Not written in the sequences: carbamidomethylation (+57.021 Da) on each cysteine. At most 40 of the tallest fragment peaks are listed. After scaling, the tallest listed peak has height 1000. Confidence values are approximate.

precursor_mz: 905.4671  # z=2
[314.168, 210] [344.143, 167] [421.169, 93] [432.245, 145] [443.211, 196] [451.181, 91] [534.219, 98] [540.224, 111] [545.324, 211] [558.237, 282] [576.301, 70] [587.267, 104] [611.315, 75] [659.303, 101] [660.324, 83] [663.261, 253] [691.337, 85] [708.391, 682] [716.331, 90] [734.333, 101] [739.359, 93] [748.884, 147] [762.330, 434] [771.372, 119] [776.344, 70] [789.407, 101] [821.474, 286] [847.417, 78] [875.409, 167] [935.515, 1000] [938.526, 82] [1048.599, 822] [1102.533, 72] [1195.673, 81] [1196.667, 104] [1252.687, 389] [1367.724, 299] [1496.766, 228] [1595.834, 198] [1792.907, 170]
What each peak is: 432.245 y4, 545.324 y5, 708.391 y6, 821.474 y7, 935.515 y8, 1048.599 y9, 1195.673 y10, 1252.687 y11, 1367.724 y12, 1496.766 y13, 748.884 y13^2, 1595.834 y14, 314.168 b3, 443.211 b4, 558.237 b5, 762.330 b7, 875.409 b8, 1102.533 b10, 789.407 y14-18^2, 847.417 y15-17^2, 540.224 b5-18, 734.333 a7, 344.143 int(DVE), 1196.667 y10 isotope
Sequence: VDVEDGFINIYLDGLK
Certainty: very strong
Close rivals: n/a
Precursor mass error: +0.0 ppm
Explained intensity: 80%
Cleavages seen: 11 of 15
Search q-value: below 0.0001
Source protein: Alpha-2-macroglobulin-like (LOC116038854, A0A8C9Y2E2)

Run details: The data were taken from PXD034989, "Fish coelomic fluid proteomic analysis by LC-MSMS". The protease here was trypsin. The instrument in this experiment was timsTOF Pro.